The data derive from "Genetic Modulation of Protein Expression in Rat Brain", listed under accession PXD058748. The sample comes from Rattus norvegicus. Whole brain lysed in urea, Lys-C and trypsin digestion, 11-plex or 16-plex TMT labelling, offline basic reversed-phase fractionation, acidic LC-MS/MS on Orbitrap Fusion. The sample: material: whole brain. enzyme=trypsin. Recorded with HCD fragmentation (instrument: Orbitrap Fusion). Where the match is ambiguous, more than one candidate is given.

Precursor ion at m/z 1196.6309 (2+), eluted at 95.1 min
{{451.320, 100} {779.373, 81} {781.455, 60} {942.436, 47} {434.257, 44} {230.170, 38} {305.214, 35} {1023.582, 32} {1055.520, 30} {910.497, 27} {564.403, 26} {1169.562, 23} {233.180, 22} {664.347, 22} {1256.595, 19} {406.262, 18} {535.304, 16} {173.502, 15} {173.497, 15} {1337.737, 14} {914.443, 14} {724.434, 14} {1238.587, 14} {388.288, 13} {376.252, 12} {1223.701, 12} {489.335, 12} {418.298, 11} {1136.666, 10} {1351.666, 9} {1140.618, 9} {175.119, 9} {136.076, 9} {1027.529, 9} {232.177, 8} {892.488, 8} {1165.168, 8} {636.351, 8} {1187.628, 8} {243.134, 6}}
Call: (+304.21)-ETEDYLNSLLEGC(+57.02)LK(+304.21)
P(correct): 99%
Modifications: a TMTpro tag on the N-terminus, carbamidomethylation on C13 and a TMTpro tag on K15
Chemical formula: C92[13C]14H172N20[15N]4O35S
Error: -0.7 ppm
Bond coverage: 14 of 14
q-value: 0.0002
Source protein: Consortin, connexin sorting protein (Cnst, A0A8I5ZKG8)
Residues: 603-617
Organism: Rattus norvegicus
Peaks accounted for:
{{451.320, 100}[y1] {779.373, 81}[b4] {781.455, 60}[y4] {942.436, 47}[b5] {434.257, 44}[b1] {230.170, 38}[unassigned] {305.214, 35}[intact tag] {1023.582, 32}[y6] {1055.520, 30}[b6] {910.497, 27}[y5] {564.403, 26}[y2] {1169.562, 23}[b7] {233.180, 22}[unassigned] {664.347, 22}[b3] {1256.595, 19}[b8] {406.262, 18}[a1] {535.304, 16}[b2] {173.502, 15}[unassigned] {173.497, 15}[unassigned] {1337.737, 14}[y9] {914.443, 14}[a5] {724.434, 14}[y3] {1238.587, 14}[b8-H2O] {388.288, 13}[unassigned] {376.252, 12}[unassigned] {1223.701, 12}[y8] {489.335, 12}[unassigned] {418.298, 11}[unassigned] {1136.666, 10}[y7] {1351.666, 9}[b9-H2O] {1140.618, 9}[unassigned] {175.119, 9}[unassigned] {136.076, 9}[immonium Y] {1027.529, 9}[a6] {232.177, 8}[unassigned] {892.488, 8}[y5-H2O] {1165.168, 8}[unassigned] {636.351, 8}[a3] {1187.628, 8}[precursor-H2O++] {243.134, 6}[int LE]}